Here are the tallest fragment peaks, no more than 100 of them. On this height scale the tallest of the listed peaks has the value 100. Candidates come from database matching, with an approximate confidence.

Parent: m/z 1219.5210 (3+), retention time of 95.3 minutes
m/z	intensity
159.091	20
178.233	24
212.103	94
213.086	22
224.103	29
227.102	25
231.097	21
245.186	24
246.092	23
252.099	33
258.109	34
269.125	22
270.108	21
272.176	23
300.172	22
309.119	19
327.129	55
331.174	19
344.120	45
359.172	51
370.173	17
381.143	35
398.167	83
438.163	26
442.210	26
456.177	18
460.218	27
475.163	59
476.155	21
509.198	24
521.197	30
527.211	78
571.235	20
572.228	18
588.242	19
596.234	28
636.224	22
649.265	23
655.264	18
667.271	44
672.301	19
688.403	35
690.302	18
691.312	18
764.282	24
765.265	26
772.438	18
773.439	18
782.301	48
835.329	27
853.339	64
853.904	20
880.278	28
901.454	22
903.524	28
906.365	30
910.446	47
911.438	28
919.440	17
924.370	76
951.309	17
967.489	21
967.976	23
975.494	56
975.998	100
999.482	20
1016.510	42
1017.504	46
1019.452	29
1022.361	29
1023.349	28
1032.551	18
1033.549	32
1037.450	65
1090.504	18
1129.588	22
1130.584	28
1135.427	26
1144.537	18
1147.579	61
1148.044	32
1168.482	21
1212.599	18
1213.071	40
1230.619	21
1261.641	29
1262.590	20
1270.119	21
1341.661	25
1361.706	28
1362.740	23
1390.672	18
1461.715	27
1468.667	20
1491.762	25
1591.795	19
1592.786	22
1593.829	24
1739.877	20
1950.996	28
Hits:
#1 GAES(ph)AES(ph)ADAAIMNNDPNFTETIDESKKEWLI: fairly high, 90%
Formula: C149H232N38O63P2S | Precursor mass error: +2.7 ppm | Intensity explained: 31% | Bonds covered: 8 of 31 | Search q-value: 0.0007 | Protein: Contactin-associated protein-like 2 (Cntnap2, Q9CPW0) | Organism: Mus musculus | Observed mass: 3655.541 Da | Order taken from the database: G1-E3, S4-D16, P17-F19, T20-E21, T22-I23, D24-E25, S26-K27, K28-W30
Ion assignments:
W immonium 159.091
y2+ 245.186
b3+ 258.109
b4-H3PO4+ 327.129
internal-NND 344.120
internal-IMN 359.172
b5-H3PO4+ 398.167
internal-PNFT 460.218
b6-H3PO4+ 527.211
y5+ 688.403
internal-PNFTET 690.302
b9-H3PO4+ 880.278
y7+ 903.524
b10-H3PO4+ 951.309
y16++ 975.494
y16++ 13C 975.998
b11-H3PO4+ 1022.361
y9-H2O+ 1129.588
y9-NH3+ 1130.584
b12-H3PO4+ 1135.427
y9+ 1147.579
y11+ 1361.706
y13+ 1591.795
y13+ 13C 1592.786

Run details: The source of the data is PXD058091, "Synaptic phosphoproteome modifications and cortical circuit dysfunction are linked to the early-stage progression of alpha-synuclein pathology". The sample was sourced from Mus musculus. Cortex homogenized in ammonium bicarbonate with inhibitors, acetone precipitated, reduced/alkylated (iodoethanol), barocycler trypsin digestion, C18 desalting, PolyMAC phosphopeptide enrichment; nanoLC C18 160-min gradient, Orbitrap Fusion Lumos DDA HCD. The proteins underwent trypsin digestion. Acquisition: HCD on Orbitrap Fusion Lumos.